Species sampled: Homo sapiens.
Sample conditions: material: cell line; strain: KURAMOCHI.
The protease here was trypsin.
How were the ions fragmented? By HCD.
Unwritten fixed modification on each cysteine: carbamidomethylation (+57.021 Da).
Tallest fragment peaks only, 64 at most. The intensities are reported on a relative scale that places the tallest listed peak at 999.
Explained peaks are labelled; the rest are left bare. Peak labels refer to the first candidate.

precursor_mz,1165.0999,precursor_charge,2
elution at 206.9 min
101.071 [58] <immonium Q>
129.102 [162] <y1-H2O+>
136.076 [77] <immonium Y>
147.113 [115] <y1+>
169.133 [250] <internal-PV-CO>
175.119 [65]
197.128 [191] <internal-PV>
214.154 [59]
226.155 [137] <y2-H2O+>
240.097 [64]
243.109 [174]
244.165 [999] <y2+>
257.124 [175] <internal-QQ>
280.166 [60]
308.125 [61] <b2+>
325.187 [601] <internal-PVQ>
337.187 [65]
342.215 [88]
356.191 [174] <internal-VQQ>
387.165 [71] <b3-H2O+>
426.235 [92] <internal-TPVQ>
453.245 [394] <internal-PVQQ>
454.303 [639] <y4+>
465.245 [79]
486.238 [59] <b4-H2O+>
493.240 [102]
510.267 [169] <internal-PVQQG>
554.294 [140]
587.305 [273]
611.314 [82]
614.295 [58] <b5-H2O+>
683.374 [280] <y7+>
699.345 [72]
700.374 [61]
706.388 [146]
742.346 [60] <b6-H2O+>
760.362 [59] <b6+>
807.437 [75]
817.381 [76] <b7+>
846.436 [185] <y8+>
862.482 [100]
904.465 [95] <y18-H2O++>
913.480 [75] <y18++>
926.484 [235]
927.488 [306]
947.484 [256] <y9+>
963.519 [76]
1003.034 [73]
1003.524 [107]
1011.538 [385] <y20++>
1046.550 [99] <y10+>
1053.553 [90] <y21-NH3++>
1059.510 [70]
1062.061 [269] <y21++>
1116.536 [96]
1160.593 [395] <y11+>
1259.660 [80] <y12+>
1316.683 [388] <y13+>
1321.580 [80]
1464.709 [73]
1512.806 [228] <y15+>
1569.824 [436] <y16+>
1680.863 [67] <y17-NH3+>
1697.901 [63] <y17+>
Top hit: [Carbamyl]-YTPVQQGPVGVNVTYGGDPIPK, probability 0.99
Calculated monoisotopic mass: 2328.1750 Da
Precursor error: +4.4 ppm
Matched intensity: 74%
Organism: Homo sapiens
Order taken from the database: P3-V4, P8-V9, G16-D18, P19-I20